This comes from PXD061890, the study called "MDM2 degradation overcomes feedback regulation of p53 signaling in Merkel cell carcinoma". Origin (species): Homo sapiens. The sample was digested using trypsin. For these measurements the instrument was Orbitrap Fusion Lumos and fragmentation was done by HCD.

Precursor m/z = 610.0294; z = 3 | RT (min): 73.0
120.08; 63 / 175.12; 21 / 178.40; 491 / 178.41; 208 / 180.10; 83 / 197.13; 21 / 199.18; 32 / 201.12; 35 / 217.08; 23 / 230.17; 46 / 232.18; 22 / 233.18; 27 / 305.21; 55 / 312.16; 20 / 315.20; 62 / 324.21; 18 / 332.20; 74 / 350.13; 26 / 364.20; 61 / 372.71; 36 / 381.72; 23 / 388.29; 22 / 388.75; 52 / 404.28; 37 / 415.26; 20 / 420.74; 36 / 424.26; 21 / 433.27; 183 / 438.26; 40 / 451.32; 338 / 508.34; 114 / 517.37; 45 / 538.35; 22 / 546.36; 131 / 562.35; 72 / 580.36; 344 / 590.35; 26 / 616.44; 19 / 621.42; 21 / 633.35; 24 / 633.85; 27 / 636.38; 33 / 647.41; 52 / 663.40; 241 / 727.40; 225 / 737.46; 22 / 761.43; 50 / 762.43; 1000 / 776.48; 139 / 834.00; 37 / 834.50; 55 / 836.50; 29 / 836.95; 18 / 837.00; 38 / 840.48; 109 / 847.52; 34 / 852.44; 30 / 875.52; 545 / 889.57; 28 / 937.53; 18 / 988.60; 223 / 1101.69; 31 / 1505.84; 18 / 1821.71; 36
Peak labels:
217.08	internal TD
305.21	tag ion
332.20	y_3-CH4SO++
364.20	y_3++
388.75	y_4-CH4SO++
420.74	y_4++
433.27	b_1
451.32	y_1
546.36	b_2
562.35	y_2-H2O
580.36	y_2
633.35	y_8-NH3++
633.85	y_8-NH3++ 13C
647.41	b_3
663.40	y_3-CH4SO
727.40	y_3
762.43	b_4
776.48	y_4-CH4SO
840.48	y_4
847.52	a_5
875.52	b_5
889.57	y_5-CH4SO
988.60	b_6
1101.69	b_7
Best match: [TMTpro]-QLTDILLM[Oxidation]EK[TMTpro] [0.99]
Theoretical neutral mass: 1827.0673 Da
Mass error: -0.5 ppm
Intensity explained: 67%
Bond coverage: 9 of 9
Taxon: Homo sapiens
Residues whose order the peaks leave open: none